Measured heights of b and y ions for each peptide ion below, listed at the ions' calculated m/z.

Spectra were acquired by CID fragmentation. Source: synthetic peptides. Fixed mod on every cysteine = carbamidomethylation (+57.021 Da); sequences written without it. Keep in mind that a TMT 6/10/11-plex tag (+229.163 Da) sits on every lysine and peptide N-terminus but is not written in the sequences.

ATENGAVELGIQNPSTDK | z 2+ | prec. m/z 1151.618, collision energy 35
x=376.2757 y=46 (y(1))
x=402.2550 y=5 (b(2))
x=491.3027 y=12 (y(2))
x=531.2976 y=15 (b(3))
x=592.3503 y=9 (y(3))
x=594.8247 y=2 (y(9)^2+)
x=645.3405 y=16 (b(4))
x=679.3824 y=6 (y(4))
x=702.3620 y=20 (b(5))
x=773.3991 y=46 (b(6))
x=776.4351 y=94 (y(5))
x=800.9408 y=2 (y(13)^2+)
x=829.4515 y=2 (y(14)^2+)
x=872.4675 y=49 (b(7))
x=886.4730 y=1 (y(15)^2+)
x=890.4781 y=40 (y(6))
x=1001.5101 y=100 (b(8))
x=1018.5367 y=24 (y(7))
x=1114.5941 y=65 (b(9))
x=1131.6207 y=16 (y(8))
x=1171.6156 y=29 (b(10))
x=1188.6422 y=67 (y(9))
x=1284.6997 y=45 (b(11))
x=1301.7262 y=41 (y(10))
x=1412.7583 y=42 (b(12))
x=1430.7688 y=40 (y(11))
x=1526.8011 y=58 (b(13))
x=1529.8373 y=17 (y(12))
x=1600.8744 y=5 (y(13))
x=1623.8540 y=2 (b(14))
x=1657.8959 y=12 (y(14))
x=1710.8860 y=4 (b(15))
x=1771.9387 y=13 (y(15))
x=1811.9337 y=3 (b(16))
x=1900.9813 y=1 (y(16))
x=1926.9606 y=32 (b(17))

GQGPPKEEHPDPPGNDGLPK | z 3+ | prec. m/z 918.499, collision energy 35
x=376.2757 y=2 (y(1))
x=472.2717 y=1 (b(3))
x=473.3285 y=6 (y(2))
x=512.3212 y=1 (b(6)^2+)
x=562.3191 y=12 (y(9)^2+)
x=576.8425 y=1 (b(7)^2+)
x=641.3638 y=3 (b(8)^2+)
x=643.4340 y=9 (y(4))
x=668.3589 y=2 (y(11)^2+)
x=709.8932 y=12 (b(9)^2+)
x=736.8884 y=2 (y(12)^2+)
x=758.4610 y=1 (y(5))
x=801.4097 y=1 (y(13)^2+)
x=815.9331 y=100 (b(11)^2+)
x=864.4595 y=4 (b(12)^2+)
x=865.9310 y=17 (y(14)^2+)
x=872.5039 y=1 (y(6))
x=929.5254 y=2 (y(7))
x=1026.5781 y=1 (y(8))
x=1056.0315 y=9 (b(16)^2+)
x=1123.6309 y=32 (y(9))
x=1141.6127 y=3 (y(17)^2+)
x=1152.6777 y=1 (b(7))
x=1281.7203 y=2 (b(8))
x=1335.7106 y=2 (y(11))
x=1418.7792 y=2 (b(9))
x=1630.8589 y=6 (b(11))

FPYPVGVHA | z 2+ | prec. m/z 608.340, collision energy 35
x=227.1139 y=29 (y(2))
x=326.1823 y=2 (y(3))
x=377.2386 y=16 (b(1))
x=383.2037 y=8 (y(4))
x=482.2722 y=1 (y(5))
x=563.8160 y=87 (b(8)^2+)
x=579.3250 y=11 (y(6))
x=637.3547 y=21 (b(3))
x=734.4075 y=1 (b(4))
x=833.4759 y=20 (b(5))
x=839.4410 y=16 (y(8))
x=890.4974 y=23 (b(6))
x=989.5658 y=100 (b(7))

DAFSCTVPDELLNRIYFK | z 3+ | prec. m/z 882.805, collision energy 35
x=343.7074 y=2 (y(3)^2+)
x=345.1971 y=17 (b(1))
x=376.2757 y=14 (y(1))
x=416.2343 y=11 (b(2))
x=478.3000 y=2 (y(5)^2+)
x=523.3442 y=12 (y(2))
x=535.3214 y=7 (y(6)^2+)
x=563.3027 y=16 (b(3))
x=591.8635 y=4 (y(7)^2+)
x=648.4055 y=47 (y(8)^2+)
x=650.3347 y=5 (b(4))
x=686.4075 y=22 (y(3))
x=712.9268 y=100 (y(9)^2+)
x=770.4402 y=3 (y(10)^2+)
x=799.4915 y=16 (y(4))
x=810.3654 y=13 (b(5))
x=818.9666 y=28 (y(11)^2+)
x=868.5009 y=31 (y(12)^2+)
x=911.4130 y=16 (b(6))
x=919.0247 y=5 (y(13)^2+)
x=924.4616 y=14 (b(14)^2+)
x=955.5927 y=2 (y(5))
x=981.0036 y=2 (b(15)^2+)
x=999.0400 y=14 (y(14)^2+)
x=1010.4814 y=38 (b(7))
x=1042.5560 y=30 (y(15)^2+)
x=1062.5353 y=9 (b(16)^2+)
x=1069.6356 y=3 (y(6))
x=1107.5342 y=4 (b(8))
x=1116.0902 y=21 (y(16)^2+)
x=1136.0695 y=11 (b(17)^2+)
x=1151.6088 y=36 (y(17)^2+)
x=1182.7196 y=3 (y(7))
x=1222.5612 y=46 (b(9))
x=1295.8037 y=3 (y(8))
x=1351.6038 y=8 (b(10))
x=1424.8463 y=3 (y(9))
x=1464.6879 y=3 (b(11))
x=1577.7719 y=2 (b(12))
x=1636.9260 y=9 (y(11))

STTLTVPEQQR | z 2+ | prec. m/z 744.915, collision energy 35
x=303.1775 y=2 (y(2))
x=317.2022 y=12 (b(1))
x=418.2499 y=10 (b(2))
x=431.2361 y=37 (y(3))
x=519.2976 y=26 (b(3))
x=560.2787 y=4 (y(4))
x=586.8171 y=1 (y(10)^2+)
x=632.3817 y=34 (b(4))
x=657.3315 y=100 (y(5))
x=733.4293 y=43 (b(5))
x=756.3999 y=22 (y(6))
x=832.4977 y=79 (b(6))
x=857.4476 y=47 (y(7))
x=929.5505 y=1 (b(7))
x=970.5316 y=25 (y(8))
x=1058.5931 y=28 (b(8))
x=1071.5793 y=21 (y(9))
x=1172.6270 y=24 (y(10))
x=1186.6517 y=6 (b(9))
x=1314.7102 y=10 (b(10))

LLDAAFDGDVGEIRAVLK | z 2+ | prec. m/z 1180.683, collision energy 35
x=343.2543 y=2 (b(1))
x=376.2757 y=7 (y(1))
x=456.3383 y=5 (b(2))
x=489.3598 y=4 (y(2))
x=571.3653 y=35 (b(3))
x=588.4282 y=2 (y(3))
x=607.3951 y=11 (y(9)^2+)
x=642.4024 y=10 (b(4))
x=659.4653 y=7 (y(4))
x=693.4193 y=23 (y(11)^2+)
x=713.4395 y=12 (b(5))
x=750.9328 y=3 (y(12)^2+)
x=815.5665 y=6 (y(5))
x=824.4670 y=2 (y(13)^2+)
x=851.4541 y=3 (b(14)^2+)
x=859.9855 y=2 (y(14)^2+)
x=860.5079 y=11 (b(6))
x=886.9727 y=7 (b(15)^2+)
x=895.5042 y=66 (y(15)^2+)
x=928.6505 y=22 (y(6))
x=936.5068 y=3 (b(16)^2+)
x=953.0176 y=3 (y(16)^2+)
x=975.5349 y=90 (b(7))
x=993.0489 y=6 (b(17)^2+)
x=1009.5596 y=7 (y(17)^2+)
x=1032.5563 y=5 (b(8))
x=1057.6931 y=4 (y(7))
x=1114.7146 y=20 (y(8))
x=1147.5833 y=94 (b(9))
x=1213.7830 y=73 (y(9))
x=1246.6517 y=6 (b(10))
x=1303.6731 y=3 (b(11))
x=1328.8099 y=2 (y(10))
x=1385.8314 y=100 (y(11))
x=1432.7157 y=14 (b(12))
x=1500.8583 y=11 (y(12))
x=1545.7998 y=4 (b(13))
x=1647.9268 y=14 (y(13))
x=1701.9009 y=3 (b(14))
x=1718.9639 y=7 (y(14))
x=1772.9380 y=3 (b(15))
x=1790.0010 y=33 (y(15))
x=1872.0065 y=6 (b(16))
x=1905.0280 y=6 (y(16))
x=1985.0905 y=9 (b(17))

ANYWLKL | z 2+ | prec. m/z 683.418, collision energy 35
x=301.2073 y=7 (b(1))
x=415.2502 y=10 (b(2))
x=489.3598 y=17 (y(2))
x=533.3184 y=1 (y(6)^2+)
x=578.3136 y=15 (b(3))
x=602.4438 y=21 (y(3))
x=617.8711 y=100 (b(6)^2+)
x=764.3929 y=16 (b(4))
x=788.5232 y=21 (y(4))
x=877.4769 y=14 (b(5))
x=951.5865 y=12 (y(5))
x=1065.6294 y=16 (y(6))

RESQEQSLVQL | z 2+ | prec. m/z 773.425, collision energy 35
x=260.1605 y=2 (y(2))
x=359.2289 y=2 (y(3))
x=386.2713 y=3 (b(1))
x=430.2272 y=2 (b(5)^2+)
x=472.3130 y=2 (y(4))
x=494.2565 y=6 (b(6)^2+)
x=515.3139 y=5 (b(2))
x=537.7725 y=18 (b(7)^2+)
x=559.3450 y=1 (y(5))
x=594.3145 y=52 (b(8)^2+)
x=602.3459 y=3 (b(3))
x=643.8488 y=55 (b(9)^2+)
x=687.4036 y=3 (y(6))
x=707.8781 y=100 (b(10)^2+)
x=730.4045 y=5 (b(4))
x=859.4471 y=10 (b(5))
x=987.5057 y=6 (b(6))
x=1074.5377 y=4 (b(7))
x=1187.6218 y=12 (b(8))
x=1286.6902 y=26 (b(9))

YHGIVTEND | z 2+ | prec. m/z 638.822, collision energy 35
x=248.0877 y=18 (y(2))
x=350.7026 y=13 (b(4)^2+)
x=377.1303 y=5 (y(3))
x=393.2336 y=4 (b(1))
x=400.2368 y=13 (b(5)^2+)
x=442.7090 y=16 (y(8)^2+)
x=450.7607 y=13 (b(6)^2+)
x=478.1780 y=21 (y(4))
x=515.2820 y=57 (b(7)^2+)
x=530.2924 y=19 (b(2))
x=572.3034 y=87 (b(8)^2+)
x=577.2464 y=16 (y(5))
x=587.3139 y=8 (b(3))
x=690.3304 y=2 (y(6))
x=700.3979 y=46 (b(4))
x=747.3519 y=5 (y(7))
x=799.4664 y=100 (b(5))
x=884.4108 y=6 (y(8))
x=900.5141 y=12 (b(6))
x=1029.5566 y=20 (b(7))

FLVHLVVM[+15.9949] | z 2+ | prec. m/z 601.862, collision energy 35
x=265.1216 y=17 (y(2))
x=364.1901 y=30 (y(3))
x=420.2707 y=40 (b(5)^2+)
x=469.8049 y=100 (b(6)^2+)
x=477.2741 y=4 (y(4))
x=490.3227 y=2 (b(2))
x=519.3391 y=91 (b(7)^2+)
x=589.3911 y=8 (b(3))
x=614.3331 y=3 (y(5))
x=726.4500 y=12 (b(4))
x=839.5341 y=16 (b(5))
x=938.6025 y=31 (b(6))
x=1037.6709 y=3 (b(7))